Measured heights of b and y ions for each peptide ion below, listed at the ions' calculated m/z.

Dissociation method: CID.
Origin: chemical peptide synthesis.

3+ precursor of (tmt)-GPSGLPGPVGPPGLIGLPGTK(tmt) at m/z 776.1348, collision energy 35
316.202,40 "y4 2+"
376.276,70 "y1"
457.797,20 "y7 2+"
477.323,20 "y2"
534.345,30 "y3"
591.376,10 "y10 2+"
631.398,999 "y4"
639.903,210 "y11 2+"
641.382,410 "b5"
668.414,100 "y12 2+"
717.948,10 "y13 2+"
738.435,30 "b6"
744.482,140 "y5"
766.474,40 "y14 2+"
795.456,40 "b7"
801.503,270 "y6"
843.511,170 "y16 2+"
900.053,10 "y17 2+"
914.587,120 "y7"
928.564,20 "y18 2+"
972.080,20 "y19 2+"
991.577,260 "b9"
1027.671,30 "y8"
1048.599,170 "b10"
1084.693,30 "y9"
1412.810,20 "b14"
1696.000,10 "b17"

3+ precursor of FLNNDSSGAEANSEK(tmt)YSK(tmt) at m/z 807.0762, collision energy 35
261.160,30 "b2"
313.689,10 "y3 2+"
375.203,40 "b3"
376.276,80 "y1"
463.308,170 "y2"
489.246,30 "b4"
492.318,150 "y4 2+"
556.839,80 "y5 2+"
600.355,310 "y6 2+"
604.273,170 "b5"
626.371,180 "y3"
657.377,500 "y7 2+"
691.305,50 "b6"
692.895,410 "y8 2+"
757.417,430 "y9 2+"
778.337,70 "b7"
792.935,90 "y10 2+"
821.446,450 "y11 2+"
835.358,20 "b8"
864.962,759 "y12 2+"
897.429,100 "b15 2+"
906.395,30 "b9"
908.478,999 "y13 2+"
965.992,519 "y14 2+"
978.960,90 "b16 2+"
983.629,10 "y4"
1023.013,460 "y15 2+"
1035.438,50 "b10"
1080.034,579 "y16 2+"
1106.475,30 "b11"
1220.518,30 "b12"
1307.550,10 "b13"
1436.592,10 "b14"

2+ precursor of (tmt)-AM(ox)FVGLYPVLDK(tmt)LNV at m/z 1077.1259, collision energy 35
301.207,10 "b1"
448.243,50 "b2"
595.311,100 "b3"
694.380,180 "b4"
701.929,40 "y10 2+"
702.471,629 "y4"
751.401,110 "b5"
817.498,130 "y5"
864.485,260 "b6"
905.023,110 "b12 2+"
930.582,170 "y6"
961.565,290 "b13 2+"
1018.586,310 "b14 2+"
1027.548,480 "b7"
1029.651,40 "y7"
1124.601,10 "b8"
1126.703,999 "y8"
1223.670,50 "b9"
1289.767,519 "y9"
1336.754,40 "b10"
1402.851,90 "y10"
1451.781,220 "b11"
1459.872,539 "y11"
1558.941,130 "y12"
1706.009,60 "y13"
1853.044,20 "y14"

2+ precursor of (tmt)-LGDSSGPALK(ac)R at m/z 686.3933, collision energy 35
343.254,90 "b1"
345.224,20 "y2"
400.276,60 "b2"
458.309,30 "y3"
486.759,10 "y9 2+"
515.303,929 "b3"
529.346,20 "y4"
599.337,10 "b10 2+"
602.335,70 "b4"
626.398,80 "y5"
689.367,10 "b5"
746.388,100 "b6"
770.452,90 "y7"
843.441,20 "b7"
857.484,999 "y8"
914.478,180 "b8"
972.511,50 "y9"
1027.562,170 "b9"
1029.532,250 "y10"
1197.668,160 "b10"